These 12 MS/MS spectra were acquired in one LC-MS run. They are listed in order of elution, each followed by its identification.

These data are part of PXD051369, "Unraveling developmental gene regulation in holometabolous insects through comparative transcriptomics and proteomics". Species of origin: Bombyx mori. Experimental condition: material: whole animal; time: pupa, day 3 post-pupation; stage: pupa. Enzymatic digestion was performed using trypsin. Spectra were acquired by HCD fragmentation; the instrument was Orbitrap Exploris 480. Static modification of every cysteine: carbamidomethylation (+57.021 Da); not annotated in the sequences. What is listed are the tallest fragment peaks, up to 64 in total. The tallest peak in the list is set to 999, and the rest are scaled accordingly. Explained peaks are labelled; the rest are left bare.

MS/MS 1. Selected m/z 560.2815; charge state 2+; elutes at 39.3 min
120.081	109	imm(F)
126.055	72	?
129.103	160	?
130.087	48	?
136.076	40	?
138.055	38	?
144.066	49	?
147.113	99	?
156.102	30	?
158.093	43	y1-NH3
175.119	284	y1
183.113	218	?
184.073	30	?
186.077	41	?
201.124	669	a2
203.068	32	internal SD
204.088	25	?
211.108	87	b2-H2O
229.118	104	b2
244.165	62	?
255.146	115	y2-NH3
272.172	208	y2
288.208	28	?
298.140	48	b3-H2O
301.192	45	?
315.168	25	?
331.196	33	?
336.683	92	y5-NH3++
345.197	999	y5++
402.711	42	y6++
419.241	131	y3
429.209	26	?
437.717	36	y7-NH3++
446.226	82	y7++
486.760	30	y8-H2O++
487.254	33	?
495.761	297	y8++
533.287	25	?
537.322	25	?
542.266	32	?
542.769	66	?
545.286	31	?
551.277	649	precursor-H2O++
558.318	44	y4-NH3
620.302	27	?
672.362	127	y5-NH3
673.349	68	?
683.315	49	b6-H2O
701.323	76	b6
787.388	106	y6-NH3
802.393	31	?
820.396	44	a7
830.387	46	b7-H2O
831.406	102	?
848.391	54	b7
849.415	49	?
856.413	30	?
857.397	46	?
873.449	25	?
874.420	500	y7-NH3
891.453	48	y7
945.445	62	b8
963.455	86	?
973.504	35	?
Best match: EVSDNRFPR
Conf.: very strong
Modifications: none; Elemental formula: C47H74N16O16; Theoretical neutral mass: 1118.5469 Da; Share of listed intensity explained: 75%

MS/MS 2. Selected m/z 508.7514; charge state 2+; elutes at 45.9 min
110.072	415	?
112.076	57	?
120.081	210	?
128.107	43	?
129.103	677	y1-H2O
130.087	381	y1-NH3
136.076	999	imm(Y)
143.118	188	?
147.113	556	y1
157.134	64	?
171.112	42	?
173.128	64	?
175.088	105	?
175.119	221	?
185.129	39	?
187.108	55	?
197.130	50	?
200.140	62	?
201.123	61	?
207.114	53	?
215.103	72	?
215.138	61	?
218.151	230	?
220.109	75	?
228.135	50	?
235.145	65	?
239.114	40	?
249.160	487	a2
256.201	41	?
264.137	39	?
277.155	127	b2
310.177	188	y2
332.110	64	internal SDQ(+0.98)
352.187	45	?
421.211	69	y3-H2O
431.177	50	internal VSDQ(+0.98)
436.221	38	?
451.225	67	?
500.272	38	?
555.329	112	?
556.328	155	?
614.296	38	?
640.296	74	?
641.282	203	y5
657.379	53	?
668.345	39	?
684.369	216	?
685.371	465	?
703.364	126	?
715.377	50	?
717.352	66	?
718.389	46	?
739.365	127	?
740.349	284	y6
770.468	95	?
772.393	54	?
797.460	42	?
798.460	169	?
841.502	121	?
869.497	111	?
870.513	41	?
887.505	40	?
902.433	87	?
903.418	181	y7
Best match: IYVSDQ(+0.98)YK
Conf.: strong
Modifications: deamidation on Q6; Elemental formula: C47H69N9O16; Theoretical neutral mass: 1015.4862 Da; Share of listed intensity explained: 46%; Taxon: Bombyx mori

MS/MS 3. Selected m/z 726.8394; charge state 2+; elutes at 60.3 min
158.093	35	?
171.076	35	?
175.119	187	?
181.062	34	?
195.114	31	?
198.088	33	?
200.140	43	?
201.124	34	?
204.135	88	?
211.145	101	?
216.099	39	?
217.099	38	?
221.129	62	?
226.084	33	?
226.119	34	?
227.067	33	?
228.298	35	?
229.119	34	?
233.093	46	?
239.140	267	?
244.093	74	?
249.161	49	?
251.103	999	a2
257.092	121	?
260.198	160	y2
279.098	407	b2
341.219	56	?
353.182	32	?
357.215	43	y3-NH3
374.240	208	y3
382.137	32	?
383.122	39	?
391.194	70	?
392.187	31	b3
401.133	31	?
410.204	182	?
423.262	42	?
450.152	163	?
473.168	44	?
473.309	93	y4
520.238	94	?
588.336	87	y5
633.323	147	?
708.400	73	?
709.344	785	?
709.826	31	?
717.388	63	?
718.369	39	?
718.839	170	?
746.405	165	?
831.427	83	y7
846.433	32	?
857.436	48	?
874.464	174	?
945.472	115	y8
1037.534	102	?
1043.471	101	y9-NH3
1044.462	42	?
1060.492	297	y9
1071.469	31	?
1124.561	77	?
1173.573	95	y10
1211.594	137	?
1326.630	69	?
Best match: DYIDNNEDVNLK picked at isotope +1
Conf.: very strong
Modifications: none; Elemental formula: C61H94N16O25; Theoretical neutral mass: 1450.6576 Da; Share of listed intensity explained: 38%; Taxon: Bombyx mori

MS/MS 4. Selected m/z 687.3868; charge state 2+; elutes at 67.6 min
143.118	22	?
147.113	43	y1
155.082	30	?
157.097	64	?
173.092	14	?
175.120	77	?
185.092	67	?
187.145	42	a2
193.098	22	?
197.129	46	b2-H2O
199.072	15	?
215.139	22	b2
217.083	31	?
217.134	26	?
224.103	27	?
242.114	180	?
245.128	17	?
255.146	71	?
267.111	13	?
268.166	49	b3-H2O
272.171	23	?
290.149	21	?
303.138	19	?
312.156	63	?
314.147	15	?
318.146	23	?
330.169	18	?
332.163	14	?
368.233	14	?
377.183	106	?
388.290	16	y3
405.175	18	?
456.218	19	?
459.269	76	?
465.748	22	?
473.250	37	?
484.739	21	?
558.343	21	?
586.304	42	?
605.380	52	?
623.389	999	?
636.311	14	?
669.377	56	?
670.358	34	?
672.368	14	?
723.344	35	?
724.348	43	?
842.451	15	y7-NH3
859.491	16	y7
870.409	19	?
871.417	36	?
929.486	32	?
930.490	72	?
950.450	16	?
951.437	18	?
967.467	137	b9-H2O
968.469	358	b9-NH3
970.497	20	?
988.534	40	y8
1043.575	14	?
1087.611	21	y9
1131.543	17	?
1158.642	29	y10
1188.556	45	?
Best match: LTAVEQDLDKLK picked at isotope +1
Conf.: very strong
Modifications: none; Elemental formula: C60H105N15O21; Theoretical neutral mass: 1371.7609 Da; Share of listed intensity explained: 23%

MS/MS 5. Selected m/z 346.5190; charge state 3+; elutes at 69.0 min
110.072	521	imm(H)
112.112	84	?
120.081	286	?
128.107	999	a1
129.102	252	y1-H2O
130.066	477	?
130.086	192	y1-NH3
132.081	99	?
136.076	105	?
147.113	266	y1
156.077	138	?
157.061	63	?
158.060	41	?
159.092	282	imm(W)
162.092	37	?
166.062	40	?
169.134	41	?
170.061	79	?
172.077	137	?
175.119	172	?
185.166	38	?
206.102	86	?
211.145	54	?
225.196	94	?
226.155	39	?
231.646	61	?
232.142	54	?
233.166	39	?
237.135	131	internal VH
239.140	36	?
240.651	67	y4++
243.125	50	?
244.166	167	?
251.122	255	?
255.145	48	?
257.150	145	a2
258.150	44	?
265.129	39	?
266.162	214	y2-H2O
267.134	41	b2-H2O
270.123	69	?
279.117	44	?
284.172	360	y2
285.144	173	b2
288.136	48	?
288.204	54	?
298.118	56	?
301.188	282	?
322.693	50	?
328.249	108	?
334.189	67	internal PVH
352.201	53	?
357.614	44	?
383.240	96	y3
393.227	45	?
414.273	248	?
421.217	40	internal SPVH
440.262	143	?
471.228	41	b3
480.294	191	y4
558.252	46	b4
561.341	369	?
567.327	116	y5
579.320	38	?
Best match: (+42.01)-LEWSPVHK
Conf.: strong
Modifications: acetylation on the N-terminus; Elemental formula: C49H72N12O13; Theoretical neutral mass: 1036.5342 Da; Share of listed intensity explained: 48%; Taxon: Bombyx mori

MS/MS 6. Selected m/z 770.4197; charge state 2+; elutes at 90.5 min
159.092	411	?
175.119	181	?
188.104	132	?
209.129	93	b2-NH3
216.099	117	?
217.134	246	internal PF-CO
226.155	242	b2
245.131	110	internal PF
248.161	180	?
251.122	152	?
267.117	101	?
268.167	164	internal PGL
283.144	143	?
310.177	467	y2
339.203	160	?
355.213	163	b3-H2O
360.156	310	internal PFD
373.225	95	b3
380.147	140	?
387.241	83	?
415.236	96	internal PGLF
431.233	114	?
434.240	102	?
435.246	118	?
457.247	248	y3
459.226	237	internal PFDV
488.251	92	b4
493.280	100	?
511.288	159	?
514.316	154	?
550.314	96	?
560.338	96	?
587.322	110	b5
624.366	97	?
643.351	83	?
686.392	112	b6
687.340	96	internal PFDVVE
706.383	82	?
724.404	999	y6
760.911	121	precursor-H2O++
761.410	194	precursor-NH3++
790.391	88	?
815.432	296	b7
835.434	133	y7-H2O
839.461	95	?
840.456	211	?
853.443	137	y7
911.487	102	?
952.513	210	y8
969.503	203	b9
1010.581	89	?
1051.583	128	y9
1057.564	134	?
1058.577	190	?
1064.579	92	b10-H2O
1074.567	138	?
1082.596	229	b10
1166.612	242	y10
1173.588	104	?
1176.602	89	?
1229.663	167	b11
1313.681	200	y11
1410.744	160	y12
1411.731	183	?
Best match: KPFDVVEPGLFYK picked at isotope +1
Conf.: very strong
Modifications: none; Elemental formula: C76H111N15O19; Theoretical neutral mass: 1537.8181 Da; Share of listed intensity explained: 59%; Taxon: Bombyx mori

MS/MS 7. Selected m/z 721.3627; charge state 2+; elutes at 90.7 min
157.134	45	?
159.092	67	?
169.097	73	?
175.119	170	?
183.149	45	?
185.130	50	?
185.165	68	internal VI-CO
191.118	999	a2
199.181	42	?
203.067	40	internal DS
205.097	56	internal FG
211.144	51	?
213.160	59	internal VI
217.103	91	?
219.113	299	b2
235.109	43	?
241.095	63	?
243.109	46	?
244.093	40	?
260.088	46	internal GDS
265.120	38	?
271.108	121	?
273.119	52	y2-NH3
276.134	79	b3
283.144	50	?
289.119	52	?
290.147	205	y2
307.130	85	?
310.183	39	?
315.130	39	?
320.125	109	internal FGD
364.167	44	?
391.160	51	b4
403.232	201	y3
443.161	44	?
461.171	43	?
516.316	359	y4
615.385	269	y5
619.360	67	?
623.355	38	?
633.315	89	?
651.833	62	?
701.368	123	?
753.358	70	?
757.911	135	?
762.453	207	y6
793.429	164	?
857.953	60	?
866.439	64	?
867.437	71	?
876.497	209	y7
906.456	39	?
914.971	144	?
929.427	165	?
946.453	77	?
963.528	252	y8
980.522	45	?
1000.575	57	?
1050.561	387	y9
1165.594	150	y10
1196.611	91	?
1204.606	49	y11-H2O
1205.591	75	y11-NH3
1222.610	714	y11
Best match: AFGDSSNFVIIRD picked at isotope +1
Conf.: very strong
Modifications: none; Elemental formula: C64H97N17O21; Theoretical neutral mass: 1439.7045 Da; Share of listed intensity explained: 63%; Taxon: Bombyx mori

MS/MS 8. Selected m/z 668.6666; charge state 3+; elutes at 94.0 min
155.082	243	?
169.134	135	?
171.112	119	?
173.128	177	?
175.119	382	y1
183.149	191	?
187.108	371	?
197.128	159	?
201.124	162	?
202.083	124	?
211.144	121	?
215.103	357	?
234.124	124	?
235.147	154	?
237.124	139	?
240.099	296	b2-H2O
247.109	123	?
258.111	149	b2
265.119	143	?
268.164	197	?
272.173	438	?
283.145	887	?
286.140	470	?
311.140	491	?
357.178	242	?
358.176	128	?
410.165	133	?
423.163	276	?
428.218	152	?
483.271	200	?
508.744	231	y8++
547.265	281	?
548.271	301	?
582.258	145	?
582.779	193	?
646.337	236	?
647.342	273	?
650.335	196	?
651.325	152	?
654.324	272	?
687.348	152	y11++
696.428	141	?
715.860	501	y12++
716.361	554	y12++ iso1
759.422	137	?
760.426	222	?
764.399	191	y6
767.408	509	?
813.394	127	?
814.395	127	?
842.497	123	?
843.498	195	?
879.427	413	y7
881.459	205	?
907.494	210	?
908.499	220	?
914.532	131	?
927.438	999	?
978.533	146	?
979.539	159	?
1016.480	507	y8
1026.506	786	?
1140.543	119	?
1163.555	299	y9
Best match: EQNSIGPIFHDEELFAR picked at isotope +2
Conf.: very strong
Modifications: none; Elemental formula: C89H132N24O29; Theoretical neutral mass: 2000.9592 Da; Share of listed intensity explained: 22%

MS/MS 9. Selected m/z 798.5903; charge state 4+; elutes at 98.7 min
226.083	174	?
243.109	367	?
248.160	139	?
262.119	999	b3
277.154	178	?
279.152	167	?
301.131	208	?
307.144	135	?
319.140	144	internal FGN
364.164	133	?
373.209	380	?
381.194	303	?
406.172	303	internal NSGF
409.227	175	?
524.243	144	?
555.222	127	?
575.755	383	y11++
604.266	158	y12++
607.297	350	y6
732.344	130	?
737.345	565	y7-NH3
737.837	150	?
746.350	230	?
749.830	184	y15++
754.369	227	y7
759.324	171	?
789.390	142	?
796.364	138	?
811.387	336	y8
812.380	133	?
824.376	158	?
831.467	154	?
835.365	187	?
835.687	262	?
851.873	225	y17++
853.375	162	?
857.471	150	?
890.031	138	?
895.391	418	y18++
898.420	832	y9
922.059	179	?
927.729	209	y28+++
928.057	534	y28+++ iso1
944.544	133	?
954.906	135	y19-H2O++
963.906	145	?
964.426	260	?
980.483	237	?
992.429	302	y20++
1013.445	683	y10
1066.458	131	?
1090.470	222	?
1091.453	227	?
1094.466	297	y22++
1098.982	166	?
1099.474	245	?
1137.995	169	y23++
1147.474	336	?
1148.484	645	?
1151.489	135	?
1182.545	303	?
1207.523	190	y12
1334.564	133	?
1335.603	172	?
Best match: GFGFGGYDNSGFGHSGFGSFGHDSGFGGFGNR picked at isotope +2
Conf.: very strong
Modifications: none; Elemental formula: C144H181N41O44; Theoretical neutral mass: 3188.3186 Da; Share of listed intensity explained: 47%

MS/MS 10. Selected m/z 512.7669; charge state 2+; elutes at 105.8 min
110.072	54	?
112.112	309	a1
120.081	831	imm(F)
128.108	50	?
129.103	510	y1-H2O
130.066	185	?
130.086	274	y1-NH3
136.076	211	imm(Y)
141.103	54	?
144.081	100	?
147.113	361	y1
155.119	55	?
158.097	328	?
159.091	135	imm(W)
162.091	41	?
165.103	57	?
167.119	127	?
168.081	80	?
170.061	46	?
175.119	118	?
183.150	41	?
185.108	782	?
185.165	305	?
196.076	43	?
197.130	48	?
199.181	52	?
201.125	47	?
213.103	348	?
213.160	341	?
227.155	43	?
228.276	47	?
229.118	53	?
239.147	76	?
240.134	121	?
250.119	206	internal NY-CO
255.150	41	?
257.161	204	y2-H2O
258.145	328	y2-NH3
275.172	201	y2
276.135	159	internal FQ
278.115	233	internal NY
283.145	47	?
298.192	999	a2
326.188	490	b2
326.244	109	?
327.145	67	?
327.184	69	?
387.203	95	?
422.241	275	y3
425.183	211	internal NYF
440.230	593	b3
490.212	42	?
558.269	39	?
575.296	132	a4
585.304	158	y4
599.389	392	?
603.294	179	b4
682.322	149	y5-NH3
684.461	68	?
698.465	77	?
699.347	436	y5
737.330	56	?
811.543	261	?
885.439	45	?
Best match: (+26.02)-LWNYFQK
Conf.: strong
Modifications: an acetaldehyde adduct on the N-terminus; Theoretical neutral mass: 1023.5178 Da; Share of listed intensity explained: 60%

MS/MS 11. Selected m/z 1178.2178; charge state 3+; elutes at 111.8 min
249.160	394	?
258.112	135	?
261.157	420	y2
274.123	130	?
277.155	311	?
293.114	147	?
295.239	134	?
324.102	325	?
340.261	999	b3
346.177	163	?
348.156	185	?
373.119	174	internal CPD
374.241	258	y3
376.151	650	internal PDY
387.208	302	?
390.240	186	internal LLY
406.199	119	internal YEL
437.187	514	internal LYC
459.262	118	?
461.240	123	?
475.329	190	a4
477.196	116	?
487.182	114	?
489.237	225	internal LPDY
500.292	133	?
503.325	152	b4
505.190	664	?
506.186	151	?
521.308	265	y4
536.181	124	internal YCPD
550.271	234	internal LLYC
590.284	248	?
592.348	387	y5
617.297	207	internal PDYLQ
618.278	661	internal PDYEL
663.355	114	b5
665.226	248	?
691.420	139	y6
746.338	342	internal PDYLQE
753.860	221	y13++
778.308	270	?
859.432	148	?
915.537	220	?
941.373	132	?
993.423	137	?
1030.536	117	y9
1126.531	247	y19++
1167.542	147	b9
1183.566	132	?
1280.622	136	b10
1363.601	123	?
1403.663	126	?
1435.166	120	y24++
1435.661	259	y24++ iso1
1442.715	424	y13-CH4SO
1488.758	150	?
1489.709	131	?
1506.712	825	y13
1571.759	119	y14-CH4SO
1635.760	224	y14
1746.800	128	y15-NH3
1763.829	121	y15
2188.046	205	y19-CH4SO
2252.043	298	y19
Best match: LLLYCPDYELPDYLQEPTM(+15.99)MDSHVAFLNK picked at isotope +1
Conf.: strong
Modifications: oxidation on M19; Elemental formula: C160H239N35O49S3; Theoretical neutral mass: 3530.6448 Da; Share of listed intensity explained: 64%

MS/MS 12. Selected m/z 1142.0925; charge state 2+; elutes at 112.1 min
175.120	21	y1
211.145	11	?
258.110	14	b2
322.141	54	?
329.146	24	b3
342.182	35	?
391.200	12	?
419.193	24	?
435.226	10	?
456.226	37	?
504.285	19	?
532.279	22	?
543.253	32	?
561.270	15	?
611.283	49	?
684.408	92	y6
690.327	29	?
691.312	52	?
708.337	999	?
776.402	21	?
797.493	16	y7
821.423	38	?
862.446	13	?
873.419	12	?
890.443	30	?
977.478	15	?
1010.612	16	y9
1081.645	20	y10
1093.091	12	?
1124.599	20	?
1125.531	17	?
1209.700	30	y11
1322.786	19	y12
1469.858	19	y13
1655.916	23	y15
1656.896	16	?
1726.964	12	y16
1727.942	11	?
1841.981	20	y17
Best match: QEAIDAGEFIQANVIPLGIER
Conf.: strong
Modifications: none; Elemental formula: C101H163N27O33; Theoretical neutral mass: 2282.1907 Da; Share of listed intensity explained: 17%; Taxon: Bombyx mori